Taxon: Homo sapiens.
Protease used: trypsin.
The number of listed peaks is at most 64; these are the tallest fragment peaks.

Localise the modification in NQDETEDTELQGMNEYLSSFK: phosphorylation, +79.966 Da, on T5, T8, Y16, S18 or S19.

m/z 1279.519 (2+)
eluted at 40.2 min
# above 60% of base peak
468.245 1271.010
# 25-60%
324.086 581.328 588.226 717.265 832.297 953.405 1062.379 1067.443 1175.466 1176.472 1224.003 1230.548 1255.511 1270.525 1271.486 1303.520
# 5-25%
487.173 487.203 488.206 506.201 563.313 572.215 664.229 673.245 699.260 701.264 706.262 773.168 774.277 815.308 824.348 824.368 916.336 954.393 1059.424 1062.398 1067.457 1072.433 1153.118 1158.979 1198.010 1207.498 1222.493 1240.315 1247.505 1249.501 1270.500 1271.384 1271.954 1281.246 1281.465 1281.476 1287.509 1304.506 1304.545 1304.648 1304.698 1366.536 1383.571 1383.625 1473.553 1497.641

Compatible with y4 at 468.245 and y5 at 581.328: Y16. Not compatible: S18. The fragment evidence, y4 at 468.245 and y5 at 581.328, agrees with Y16 but not with S19. There is a fit between y7 at 953.405, y10 at 1255.511 and b11 at 1303.520 and Y16, and none between y7 at 953.405, y10 at 1255.511 and b11 at 1303.520 and T8. The site of modification is Y16; the peptide is NQDETEDTELQGMNEY(ph)LSSFK.

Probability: 99%
Marked peaks: y4 (468.245); prec-NH3²⁺ (1271.010); b11 (1303.520); y10 (1255.511); b6 (717.265); b5 (588.226); y7 (953.405); b7 (832.297); y8 (1067.443); b9 (1062.379); prec-H3PO4²⁺ (1230.548); y5 (581.328); b10 (1175.466); b4 (487.173); prec-H2O²⁺ (1270.500); y11 (1383.571); b6-H2O (699.260); y6 (824.368); y5-H2O (563.313); y11-NH3 (1366.536); b13-H2O (1473.553); y20²⁺ (1222.493)